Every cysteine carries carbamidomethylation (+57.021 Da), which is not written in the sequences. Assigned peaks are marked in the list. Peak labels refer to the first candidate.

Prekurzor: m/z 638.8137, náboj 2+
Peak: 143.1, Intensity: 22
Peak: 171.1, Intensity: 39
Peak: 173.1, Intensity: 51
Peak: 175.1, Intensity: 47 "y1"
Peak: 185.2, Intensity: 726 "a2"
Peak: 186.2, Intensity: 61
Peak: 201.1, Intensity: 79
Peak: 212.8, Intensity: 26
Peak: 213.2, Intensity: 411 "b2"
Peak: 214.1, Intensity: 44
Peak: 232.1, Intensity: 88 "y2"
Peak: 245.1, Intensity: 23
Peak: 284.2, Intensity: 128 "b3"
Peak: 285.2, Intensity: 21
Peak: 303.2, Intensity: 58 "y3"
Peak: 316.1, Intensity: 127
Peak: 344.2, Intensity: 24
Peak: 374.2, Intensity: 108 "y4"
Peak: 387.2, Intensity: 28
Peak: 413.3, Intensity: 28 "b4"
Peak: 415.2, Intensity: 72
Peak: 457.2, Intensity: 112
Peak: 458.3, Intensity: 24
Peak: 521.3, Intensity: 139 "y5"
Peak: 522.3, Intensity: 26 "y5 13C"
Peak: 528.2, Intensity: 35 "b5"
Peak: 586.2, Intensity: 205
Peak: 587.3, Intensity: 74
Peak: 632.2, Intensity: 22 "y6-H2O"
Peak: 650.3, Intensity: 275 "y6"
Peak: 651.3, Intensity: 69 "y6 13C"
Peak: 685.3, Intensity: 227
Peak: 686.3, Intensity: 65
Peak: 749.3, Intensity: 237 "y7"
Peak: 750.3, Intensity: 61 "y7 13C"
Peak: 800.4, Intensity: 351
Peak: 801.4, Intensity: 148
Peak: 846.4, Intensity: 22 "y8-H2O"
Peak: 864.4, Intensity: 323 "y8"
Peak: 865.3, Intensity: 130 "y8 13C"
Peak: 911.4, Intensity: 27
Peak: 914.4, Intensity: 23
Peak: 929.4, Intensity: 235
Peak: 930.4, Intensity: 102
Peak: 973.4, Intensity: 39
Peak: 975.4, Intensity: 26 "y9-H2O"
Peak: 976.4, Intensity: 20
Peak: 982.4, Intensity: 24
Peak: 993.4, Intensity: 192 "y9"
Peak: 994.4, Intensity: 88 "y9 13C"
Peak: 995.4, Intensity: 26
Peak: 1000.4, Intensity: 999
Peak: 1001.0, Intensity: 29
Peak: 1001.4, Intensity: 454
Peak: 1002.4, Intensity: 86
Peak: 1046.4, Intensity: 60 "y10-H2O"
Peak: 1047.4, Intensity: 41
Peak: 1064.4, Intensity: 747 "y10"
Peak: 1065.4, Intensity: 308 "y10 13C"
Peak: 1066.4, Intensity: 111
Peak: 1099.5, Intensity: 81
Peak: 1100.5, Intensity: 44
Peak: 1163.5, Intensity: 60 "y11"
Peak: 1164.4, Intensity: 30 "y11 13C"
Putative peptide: IVAEDVEM[+15.9949]AAGR - high
Formula: C52H89N15O20S
Calculated mass: 1275.6129 Da
Precursor error: -0.0 ppm
Explained intensity: 52%
Cleavages seen: 11 of 11
Protein: Dihydrolipoamide acetyltransferase component of pyruvate dehydrogenase complex (Tery_1831, Q114I7)
Protein positions: 159-170
Taxon: Trichodesmium erythraeum
Order taken from the database: none

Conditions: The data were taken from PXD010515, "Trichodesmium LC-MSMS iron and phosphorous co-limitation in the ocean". Sample: Trichodesmium erythraeum IMS101. Recorded for this sample: strain: IMS101. The peptides result from digestion with trypsin. The instrument in this experiment was Orbitrap Fusion. Fragments were measured at unit resolution, so match them within 0.5 m/z.